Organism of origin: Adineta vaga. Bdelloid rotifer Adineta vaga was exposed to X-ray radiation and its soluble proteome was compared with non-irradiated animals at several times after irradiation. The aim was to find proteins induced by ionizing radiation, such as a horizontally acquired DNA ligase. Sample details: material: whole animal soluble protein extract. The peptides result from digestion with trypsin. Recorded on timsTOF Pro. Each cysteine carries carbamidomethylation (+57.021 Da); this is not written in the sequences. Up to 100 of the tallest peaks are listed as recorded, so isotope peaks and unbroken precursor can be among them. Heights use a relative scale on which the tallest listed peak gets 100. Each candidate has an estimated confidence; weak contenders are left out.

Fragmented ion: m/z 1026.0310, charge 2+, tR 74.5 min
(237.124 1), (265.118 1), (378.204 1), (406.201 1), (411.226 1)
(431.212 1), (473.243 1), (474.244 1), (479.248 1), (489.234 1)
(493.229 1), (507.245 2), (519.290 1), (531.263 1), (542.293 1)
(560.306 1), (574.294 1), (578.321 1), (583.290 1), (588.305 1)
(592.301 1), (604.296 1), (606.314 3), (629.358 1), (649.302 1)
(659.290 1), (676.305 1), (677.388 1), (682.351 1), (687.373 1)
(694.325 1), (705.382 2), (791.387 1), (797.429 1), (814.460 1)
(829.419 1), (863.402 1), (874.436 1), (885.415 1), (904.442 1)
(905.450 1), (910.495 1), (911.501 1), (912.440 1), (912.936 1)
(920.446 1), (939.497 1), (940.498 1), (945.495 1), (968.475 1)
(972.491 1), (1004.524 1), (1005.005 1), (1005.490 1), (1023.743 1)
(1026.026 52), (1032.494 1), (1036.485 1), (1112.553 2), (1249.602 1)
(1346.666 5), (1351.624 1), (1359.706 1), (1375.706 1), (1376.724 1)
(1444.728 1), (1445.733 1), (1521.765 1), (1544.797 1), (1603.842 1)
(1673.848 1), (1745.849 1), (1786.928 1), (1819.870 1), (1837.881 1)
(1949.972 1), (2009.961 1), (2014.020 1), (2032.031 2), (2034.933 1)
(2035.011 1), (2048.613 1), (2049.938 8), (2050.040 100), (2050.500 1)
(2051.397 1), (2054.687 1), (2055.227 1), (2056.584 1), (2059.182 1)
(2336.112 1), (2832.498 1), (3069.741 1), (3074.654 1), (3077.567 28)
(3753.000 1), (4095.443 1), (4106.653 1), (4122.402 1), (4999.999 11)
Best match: TYIEVVPHPWFYGSISR (highly likely)
PTMs: none
Monoisotopic mass: 2050.0312 Da
Intensity explained: 31%
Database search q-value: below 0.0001
Measured neutral mass: 2050.047 Da
Residues the ladder does not order: T1-Y2, P9-W10, G13-R17
Peak identities:
mz,ion
519.290,y5
682.351,y6
829.419,y7
1112.553,y9
1249.602,y10
1346.666,y11
1445.733,y12
1544.797,y13
1673.848,y14
1786.928,y15
265.118,b2
378.204,b3
507.245,b4
606.314,b5
705.382,b6
939.497,b8
489.234,b4-H2O
588.305,b5-H2O
687.373,b6-H2O
237.124,a2
479.248,a4
578.321,a5
677.388,a6
911.501,a8
1026.026,precursor^2
940.498,b8 M+1